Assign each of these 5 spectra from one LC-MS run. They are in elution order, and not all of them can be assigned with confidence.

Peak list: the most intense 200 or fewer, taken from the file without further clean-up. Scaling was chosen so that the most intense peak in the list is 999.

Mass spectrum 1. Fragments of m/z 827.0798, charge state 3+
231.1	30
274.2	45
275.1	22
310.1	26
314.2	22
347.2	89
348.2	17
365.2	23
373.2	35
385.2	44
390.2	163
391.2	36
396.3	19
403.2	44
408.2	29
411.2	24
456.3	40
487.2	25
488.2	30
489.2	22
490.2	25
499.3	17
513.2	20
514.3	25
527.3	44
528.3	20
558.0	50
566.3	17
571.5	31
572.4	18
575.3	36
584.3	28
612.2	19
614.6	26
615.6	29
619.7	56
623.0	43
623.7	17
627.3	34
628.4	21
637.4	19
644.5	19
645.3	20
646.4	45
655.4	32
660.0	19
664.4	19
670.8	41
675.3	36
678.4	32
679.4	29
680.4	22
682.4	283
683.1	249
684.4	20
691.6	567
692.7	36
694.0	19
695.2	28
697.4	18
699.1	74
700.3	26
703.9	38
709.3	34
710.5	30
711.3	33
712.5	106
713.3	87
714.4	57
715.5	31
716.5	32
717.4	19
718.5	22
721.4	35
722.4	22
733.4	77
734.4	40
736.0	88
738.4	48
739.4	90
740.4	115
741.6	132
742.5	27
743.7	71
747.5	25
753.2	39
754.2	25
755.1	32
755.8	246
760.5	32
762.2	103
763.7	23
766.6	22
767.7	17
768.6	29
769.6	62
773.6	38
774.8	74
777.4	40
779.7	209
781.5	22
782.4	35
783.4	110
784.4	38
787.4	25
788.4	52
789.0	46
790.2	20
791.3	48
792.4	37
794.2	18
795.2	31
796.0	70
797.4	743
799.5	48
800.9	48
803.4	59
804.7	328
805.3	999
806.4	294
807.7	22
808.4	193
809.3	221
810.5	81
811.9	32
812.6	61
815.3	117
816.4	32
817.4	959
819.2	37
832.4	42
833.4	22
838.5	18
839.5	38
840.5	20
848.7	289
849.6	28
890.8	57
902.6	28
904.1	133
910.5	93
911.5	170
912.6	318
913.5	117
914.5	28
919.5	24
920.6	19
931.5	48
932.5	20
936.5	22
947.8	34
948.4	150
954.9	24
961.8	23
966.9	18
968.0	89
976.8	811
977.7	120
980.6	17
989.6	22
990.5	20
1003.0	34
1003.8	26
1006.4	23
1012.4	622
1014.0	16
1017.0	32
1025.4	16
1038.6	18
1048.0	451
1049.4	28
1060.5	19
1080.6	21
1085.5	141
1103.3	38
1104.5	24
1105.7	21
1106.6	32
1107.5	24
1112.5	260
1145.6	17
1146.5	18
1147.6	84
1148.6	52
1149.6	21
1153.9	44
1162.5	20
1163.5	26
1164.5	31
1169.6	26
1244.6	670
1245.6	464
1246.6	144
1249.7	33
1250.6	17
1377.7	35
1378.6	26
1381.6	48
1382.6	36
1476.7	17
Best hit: AALEAAGAQ(+0.98)PISARETHEEVHHGP, leaning; or AALEAAGAQPISARETHEEVHHGP as its M+1 isotope, doubtful
Deamidation and a 13C precursor both add about 1 Da.
Explained peaks (top candidate): y18++ 976.8, y19++ 1012.4, y20++ 1048.0, y16++ 912.6, y15++ 848.7, y21++ 1112.5, y17++ 948.4, b21++ 1085.5, y16-H2O++ 904.1, b4 385.2, b6 527.3, b5 456.3, y6 675.3, b8 655.4, b7 584.3, y3 310.1

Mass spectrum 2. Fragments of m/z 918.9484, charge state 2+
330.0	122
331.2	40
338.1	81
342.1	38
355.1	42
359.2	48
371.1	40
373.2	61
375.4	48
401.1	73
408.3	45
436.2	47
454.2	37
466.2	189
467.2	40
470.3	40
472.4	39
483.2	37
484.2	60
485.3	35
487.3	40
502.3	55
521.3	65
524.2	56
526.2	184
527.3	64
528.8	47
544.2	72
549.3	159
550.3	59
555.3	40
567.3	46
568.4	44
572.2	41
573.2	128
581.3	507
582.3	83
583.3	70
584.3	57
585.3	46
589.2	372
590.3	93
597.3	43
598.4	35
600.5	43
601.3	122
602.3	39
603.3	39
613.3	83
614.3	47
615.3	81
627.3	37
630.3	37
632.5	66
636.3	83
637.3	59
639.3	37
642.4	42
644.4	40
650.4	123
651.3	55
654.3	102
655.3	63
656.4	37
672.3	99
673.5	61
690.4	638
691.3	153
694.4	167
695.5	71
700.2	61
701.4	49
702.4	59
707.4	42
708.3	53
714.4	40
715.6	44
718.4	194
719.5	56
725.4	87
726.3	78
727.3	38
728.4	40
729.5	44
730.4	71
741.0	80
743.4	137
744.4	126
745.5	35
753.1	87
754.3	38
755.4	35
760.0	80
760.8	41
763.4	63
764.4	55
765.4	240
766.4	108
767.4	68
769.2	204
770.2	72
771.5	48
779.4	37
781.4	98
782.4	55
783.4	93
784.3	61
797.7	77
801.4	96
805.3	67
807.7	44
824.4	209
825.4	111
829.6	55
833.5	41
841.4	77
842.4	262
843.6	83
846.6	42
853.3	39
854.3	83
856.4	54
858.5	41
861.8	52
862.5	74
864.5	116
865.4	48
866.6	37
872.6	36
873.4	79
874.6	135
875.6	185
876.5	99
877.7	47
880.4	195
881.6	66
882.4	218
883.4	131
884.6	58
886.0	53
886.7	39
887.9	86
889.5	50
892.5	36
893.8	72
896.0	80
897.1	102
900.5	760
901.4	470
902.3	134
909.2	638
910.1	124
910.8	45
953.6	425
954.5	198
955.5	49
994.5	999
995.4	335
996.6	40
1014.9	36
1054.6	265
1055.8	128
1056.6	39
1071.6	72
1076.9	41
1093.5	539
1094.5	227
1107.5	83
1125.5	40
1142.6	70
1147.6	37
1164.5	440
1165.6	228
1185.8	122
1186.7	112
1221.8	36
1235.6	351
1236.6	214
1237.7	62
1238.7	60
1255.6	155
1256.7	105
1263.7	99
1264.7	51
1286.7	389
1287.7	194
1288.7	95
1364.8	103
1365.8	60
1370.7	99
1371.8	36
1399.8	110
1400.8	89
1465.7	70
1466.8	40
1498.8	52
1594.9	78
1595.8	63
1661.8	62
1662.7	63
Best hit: LQETEAAVNDAIDQYR as its M+1 isotope, confident
Mods: none; Calculated mass: 1834.8697 Da; Share of listed intensity explained: 36%; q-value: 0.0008
Explained peaks: y8 994.5, parent-H2O++ 909.2, y9 1093.5, y4 581.3, y10 1164.5, y11 1235.6, y8 isotope 995.4, b8 842.4, y6 765.4, y10 isotope 1165.6, y9 isotope 1094.5, y11 isotope 1236.6, b8-H2O 824.4, y7 880.4, y3 466.2, y5 694.4, b12 1255.6, b7 743.4, a5 573.2, b5 601.3, y6 isotope 766.4, b12 isotope 1256.7, b6-H2O 654.3, b6 672.3, b13 1370.7, b7-H2O 725.4, y4 isotope 582.3, b8 isotope 843.6, y2 338.1, y5 isotope 695.5, y13 1465.7, b11 1142.6, y7 isotope 881.6, b15 isotope 1662.7, b15 1661.8, y3 isotope 467.2, y13 isotope 1466.8, b11-NH3 1125.5, a6 644.4, b3 371.1, b5 isotope 602.3, b4-H2O 454.2, b13 isotope 1371.8

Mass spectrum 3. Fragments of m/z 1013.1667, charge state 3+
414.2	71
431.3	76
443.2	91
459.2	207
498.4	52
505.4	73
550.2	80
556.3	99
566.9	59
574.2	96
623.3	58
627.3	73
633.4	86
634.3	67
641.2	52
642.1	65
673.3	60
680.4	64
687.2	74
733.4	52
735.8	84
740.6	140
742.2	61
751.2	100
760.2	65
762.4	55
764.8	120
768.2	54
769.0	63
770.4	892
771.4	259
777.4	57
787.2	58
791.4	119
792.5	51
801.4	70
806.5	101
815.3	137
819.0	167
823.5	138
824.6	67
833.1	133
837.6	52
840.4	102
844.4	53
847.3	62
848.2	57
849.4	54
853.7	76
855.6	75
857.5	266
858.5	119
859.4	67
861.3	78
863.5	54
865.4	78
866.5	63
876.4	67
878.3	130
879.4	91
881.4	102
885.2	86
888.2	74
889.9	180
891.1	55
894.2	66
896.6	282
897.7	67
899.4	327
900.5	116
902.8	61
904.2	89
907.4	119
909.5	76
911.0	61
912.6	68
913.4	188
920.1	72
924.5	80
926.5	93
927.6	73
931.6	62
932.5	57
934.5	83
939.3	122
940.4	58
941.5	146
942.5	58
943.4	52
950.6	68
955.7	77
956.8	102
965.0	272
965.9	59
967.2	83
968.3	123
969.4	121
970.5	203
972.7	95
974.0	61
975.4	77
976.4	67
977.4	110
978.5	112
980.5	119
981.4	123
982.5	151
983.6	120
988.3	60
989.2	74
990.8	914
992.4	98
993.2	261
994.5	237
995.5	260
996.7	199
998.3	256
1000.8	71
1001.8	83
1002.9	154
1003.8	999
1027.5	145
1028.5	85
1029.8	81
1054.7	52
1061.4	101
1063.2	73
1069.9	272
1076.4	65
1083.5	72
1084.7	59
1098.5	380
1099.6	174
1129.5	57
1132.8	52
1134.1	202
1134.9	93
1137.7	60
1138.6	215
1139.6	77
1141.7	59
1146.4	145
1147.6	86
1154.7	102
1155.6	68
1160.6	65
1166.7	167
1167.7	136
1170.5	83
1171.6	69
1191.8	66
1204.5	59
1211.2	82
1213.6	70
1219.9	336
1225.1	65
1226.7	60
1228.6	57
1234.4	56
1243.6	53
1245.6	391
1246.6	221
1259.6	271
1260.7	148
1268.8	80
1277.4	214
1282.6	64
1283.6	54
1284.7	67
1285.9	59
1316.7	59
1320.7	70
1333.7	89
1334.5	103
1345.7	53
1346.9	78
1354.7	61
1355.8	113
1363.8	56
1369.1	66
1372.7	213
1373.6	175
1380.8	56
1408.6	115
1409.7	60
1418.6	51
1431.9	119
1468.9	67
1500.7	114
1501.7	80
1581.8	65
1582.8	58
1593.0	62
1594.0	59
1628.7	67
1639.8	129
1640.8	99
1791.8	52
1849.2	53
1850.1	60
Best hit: LGEALDYHNFVLQQYFAQEPVDFHR as its M+1 isotope, leaning; or LGEALDYHNFVLQ(+0.98)QYFAQEPVDFHR, doubtful; or LGEALDYHNFVLQQ(+0.98)YFAQEPVDFHR, doubtful; or LGEALDYHN(+0.98)FVLQQYFAQEPVDFHR, doubtful
Deamidation and a 13C precursor both add about 1 Da.
Source protein: Adenylosuccinate synthetase (purA, A0A1E7YJI7); Species: Acidithiobacillus caldus
Explained peaks (top candidate): y16-H2O++ 1003.8, y6 770.4, y10 1245.6, y9 1098.5, y19++ 1219.9, y7 or b8 899.4, b15++ 896.6, b11 1259.6, y6 isotope 771.4, y10 isotope 1246.6, y20++ 1277.4, b12 1372.7, y3 459.2, b16++ 970.5, b19++ 1134.1, b12 isotope 1373.6, y9 isotope 1099.6, b11 isotope 1260.7, y8 1027.5, y13++ 833.1, y15++ 939.3, b24++ 1431.9, y11 1408.6, b13 1500.7, b8-H2O or y7-H2O 881.4, b13++ 751.2, y4-H2O 556.3, y4 574.2, y21++ 1333.7, y8 isotope 1028.5, b13 isotope 1501.7, b10 1160.6, y11 isotope 1409.7, y5 673.3, y10-NH3 1228.6, b7 762.4, b15 1791.8

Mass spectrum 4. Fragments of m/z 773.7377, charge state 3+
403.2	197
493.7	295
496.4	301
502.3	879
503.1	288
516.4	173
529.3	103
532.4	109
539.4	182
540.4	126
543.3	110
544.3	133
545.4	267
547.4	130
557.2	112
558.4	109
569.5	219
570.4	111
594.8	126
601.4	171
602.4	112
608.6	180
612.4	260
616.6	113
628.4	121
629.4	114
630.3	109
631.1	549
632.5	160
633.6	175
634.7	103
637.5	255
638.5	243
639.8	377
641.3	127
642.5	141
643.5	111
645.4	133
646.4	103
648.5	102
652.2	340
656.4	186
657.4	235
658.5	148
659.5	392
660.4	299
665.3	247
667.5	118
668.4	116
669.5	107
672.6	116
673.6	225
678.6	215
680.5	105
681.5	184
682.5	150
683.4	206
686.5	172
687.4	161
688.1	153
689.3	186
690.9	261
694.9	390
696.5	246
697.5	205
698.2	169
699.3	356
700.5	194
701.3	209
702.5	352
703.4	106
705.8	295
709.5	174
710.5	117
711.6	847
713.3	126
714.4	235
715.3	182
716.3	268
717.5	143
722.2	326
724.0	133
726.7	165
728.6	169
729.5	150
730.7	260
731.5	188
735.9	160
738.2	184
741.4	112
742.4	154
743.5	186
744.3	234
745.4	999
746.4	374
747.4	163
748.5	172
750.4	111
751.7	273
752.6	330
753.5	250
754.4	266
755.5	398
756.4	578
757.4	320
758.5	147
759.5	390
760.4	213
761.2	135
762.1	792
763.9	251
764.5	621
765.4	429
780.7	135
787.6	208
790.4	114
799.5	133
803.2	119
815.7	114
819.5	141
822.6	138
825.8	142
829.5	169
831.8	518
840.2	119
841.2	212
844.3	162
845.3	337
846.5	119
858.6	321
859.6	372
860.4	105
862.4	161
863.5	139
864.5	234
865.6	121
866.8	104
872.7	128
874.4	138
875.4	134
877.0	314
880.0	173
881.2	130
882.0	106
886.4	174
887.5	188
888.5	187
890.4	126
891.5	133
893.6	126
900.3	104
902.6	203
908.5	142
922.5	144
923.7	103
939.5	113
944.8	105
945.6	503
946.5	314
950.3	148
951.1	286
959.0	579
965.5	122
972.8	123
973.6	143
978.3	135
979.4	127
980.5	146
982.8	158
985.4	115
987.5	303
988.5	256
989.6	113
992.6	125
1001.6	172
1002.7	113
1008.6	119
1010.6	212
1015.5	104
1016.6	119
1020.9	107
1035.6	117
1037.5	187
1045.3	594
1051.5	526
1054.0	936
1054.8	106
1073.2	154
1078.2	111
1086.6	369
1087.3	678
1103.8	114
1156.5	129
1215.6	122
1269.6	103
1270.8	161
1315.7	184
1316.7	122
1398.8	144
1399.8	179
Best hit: VISEEVGMKLESASLN(+0.98)DLGQAK, fairly confident
Mods: deamidation on N16; Calculated mass: 2318.1675 Da; Share of listed intensity explained: 17%; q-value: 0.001; Source protein: Chaperonin GroEL (groEL, A0A1E7YW66); Species: Acidithiobacillus caldus
Explained peaks: y20++ 1054.0, b21++ 1087.3, b18++ 959.0, y6 or y18+++ 631.1, b20++ 1051.5, y16++ 831.8, y8 859.6, b10 1086.6, b12++ 652.2, b8 or b16++ 845.3, b19++ 987.5, b6 657.4, b7 714.4, y19++ 1010.6, b15++ 787.6, b17++ 902.6, y4 403.2, y5 516.4, b11 1215.6, y8 isotope 860.4

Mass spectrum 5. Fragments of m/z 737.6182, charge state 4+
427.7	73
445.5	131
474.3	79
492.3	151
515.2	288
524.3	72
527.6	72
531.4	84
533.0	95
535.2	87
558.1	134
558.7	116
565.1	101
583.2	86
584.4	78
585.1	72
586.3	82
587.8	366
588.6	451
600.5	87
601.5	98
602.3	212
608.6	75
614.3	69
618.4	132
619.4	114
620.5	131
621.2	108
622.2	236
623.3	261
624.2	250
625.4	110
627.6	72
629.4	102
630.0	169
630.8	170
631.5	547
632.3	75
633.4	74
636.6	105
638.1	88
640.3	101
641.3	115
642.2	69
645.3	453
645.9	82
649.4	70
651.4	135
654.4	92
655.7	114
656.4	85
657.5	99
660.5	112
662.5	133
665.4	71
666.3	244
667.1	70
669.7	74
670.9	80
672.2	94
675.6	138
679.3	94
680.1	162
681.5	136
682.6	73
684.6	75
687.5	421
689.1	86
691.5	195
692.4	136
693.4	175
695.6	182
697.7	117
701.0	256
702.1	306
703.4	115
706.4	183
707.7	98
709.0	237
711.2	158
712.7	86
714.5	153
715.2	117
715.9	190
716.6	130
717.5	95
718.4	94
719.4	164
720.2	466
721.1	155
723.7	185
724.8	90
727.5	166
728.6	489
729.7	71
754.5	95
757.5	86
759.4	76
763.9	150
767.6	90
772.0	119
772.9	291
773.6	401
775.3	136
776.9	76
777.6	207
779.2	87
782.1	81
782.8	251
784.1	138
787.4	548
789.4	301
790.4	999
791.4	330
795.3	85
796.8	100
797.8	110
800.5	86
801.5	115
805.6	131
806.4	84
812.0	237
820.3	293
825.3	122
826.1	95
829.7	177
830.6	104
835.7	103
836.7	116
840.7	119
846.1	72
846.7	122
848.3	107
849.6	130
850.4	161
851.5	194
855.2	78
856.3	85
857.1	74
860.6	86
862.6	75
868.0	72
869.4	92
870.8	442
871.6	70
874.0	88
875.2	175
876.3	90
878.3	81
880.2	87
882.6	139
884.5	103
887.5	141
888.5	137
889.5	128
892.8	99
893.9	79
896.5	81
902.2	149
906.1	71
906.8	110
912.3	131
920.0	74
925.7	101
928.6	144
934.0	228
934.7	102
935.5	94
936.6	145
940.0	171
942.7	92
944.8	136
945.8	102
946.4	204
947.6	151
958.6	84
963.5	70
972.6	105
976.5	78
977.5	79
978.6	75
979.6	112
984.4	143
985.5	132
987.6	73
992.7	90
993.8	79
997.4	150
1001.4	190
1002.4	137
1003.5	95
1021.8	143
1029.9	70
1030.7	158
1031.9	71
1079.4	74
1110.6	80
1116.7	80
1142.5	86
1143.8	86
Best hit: ADTNLSGPGYANQIDAWNLGVN(+0.98)GGLMGIK, leaning
Explained peaks: y8 790.4, y15++ 773.6, y8 isotope 791.4, b14++ 702.1, b5 515.2, b6 602.3, y10 946.4, y10 isotope 947.6, y6 618.4, b10 976.5

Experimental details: Source organism: Acidithiobacillus caldus. Reference proteome of the acidophilic sulfur-oxidising bacterium Acidithiobacillus caldus grown axenically in continuous culture, part of a biomining project studying planktonic and biofilm cells of single and mixed acidophile cultures on chalcopyrite. The sample: strain: DSM 8584; genome: GCF_000175575.2; setting: axenic continuous culture, 38 °C; medium: Mackintosh basal salt medium with 5 mM potassium tetrathionate, pH 2.0. enzyme=trypsin. The measurements used LTQ Orbitrap Elite as the mass spectrometer and CID for fragmentation. Fragment tolerance: 0.5 m/z.